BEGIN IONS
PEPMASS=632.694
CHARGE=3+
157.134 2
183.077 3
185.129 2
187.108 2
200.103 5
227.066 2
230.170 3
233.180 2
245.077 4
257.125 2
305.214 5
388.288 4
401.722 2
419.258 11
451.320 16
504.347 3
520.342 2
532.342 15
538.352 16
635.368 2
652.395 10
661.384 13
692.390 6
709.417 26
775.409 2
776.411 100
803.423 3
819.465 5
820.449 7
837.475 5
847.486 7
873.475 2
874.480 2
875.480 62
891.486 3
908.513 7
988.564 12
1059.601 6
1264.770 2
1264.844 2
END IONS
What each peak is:
- 451.32: y1
- 538.35: y2
- 652.40: y3
- 709.42: y4
- 837.48: y5
- 908.51: y6
- 419.26: b1
- 532.34: b2
- 661.38: b3
- 776.41: b4
- 875.48: b5
- 988.56: b6
- 1059.60: b7
- 520.34: y2-H2O
- 635.37: y3-NH3
- 692.39: y4-NH3
- 819.47: y5-H2O
- 820.45: y5-NH3
- 891.49: y6-NH3
- 504.35: a2
- 847.49: a5
- 157.13: internal IA-CO
- 185.13: internal IA
- 200.10: internal AQ
- 227.07: internal ED-H2O
- 245.08: internal ED
- 257.13: internal AQG
- 305.21: cleaved tag
Peptide call: [+304.2071]-NIEDVIAQGNSK[+304.2071]
Certainty: near certain
PTMs: a TMTpro tag on the N-terminus and a TMTpro tag on K12; Chemical formula: C69[13C]14H140N18[15N]4O27; Calculated monoisotopic mass: 1895.0609 Da; Backbone bonds with an ion: 11 of 11; Source protein: Large ribosomal subunit protein P2 (RPLP2, A0A9F2WGF6); Neutral mass: 1895.060 Da; Residues whose order the peaks leave open: none

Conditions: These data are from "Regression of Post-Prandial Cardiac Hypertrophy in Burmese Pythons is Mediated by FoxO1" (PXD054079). In terms of species, the sample is from Python bivittatus. The sample: material: heart ventricle tissue; mixed: pooled feeding timepoints (TMT multiplex). Peptides were produced with trypsin as the protease. The peptides were measured on Q Exactive HF-X. Peaks come from MaxQuant's processed lists, in which most multiply charged fragments are given as 1+.